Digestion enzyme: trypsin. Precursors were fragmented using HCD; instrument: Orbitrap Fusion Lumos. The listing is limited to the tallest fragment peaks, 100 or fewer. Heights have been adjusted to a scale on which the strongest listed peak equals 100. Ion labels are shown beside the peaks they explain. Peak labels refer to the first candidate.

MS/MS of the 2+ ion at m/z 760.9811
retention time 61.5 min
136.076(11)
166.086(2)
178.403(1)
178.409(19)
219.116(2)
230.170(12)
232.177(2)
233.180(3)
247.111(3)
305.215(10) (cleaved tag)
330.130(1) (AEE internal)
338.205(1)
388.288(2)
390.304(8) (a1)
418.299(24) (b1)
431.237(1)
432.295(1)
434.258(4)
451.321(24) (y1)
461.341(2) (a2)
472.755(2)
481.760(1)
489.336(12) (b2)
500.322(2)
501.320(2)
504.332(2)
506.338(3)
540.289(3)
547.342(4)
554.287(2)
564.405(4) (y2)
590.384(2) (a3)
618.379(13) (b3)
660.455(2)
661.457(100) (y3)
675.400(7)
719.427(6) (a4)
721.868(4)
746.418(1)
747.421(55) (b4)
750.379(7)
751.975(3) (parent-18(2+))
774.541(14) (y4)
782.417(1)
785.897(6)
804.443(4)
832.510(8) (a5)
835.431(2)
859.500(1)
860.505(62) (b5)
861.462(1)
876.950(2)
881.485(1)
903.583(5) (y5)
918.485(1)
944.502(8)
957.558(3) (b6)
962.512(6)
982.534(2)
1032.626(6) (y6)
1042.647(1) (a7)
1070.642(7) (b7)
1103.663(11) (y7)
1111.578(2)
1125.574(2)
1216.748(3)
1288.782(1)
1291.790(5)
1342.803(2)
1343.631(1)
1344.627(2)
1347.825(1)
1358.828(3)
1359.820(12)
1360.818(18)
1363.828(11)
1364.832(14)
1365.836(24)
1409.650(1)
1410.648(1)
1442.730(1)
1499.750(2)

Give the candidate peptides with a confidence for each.
  [+304.2071]-LAEEIPLK[+304.2071] [confident]

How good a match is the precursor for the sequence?
The calculated value is m/z 760.9808, and the resulting error is +0.4 ppm.

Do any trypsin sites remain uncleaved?
None were missed.

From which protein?
Insulin-like growth factor 2 mRNA-binding protein 2 (IGF2BP2, Q9Y6M1), residues 271 to 278.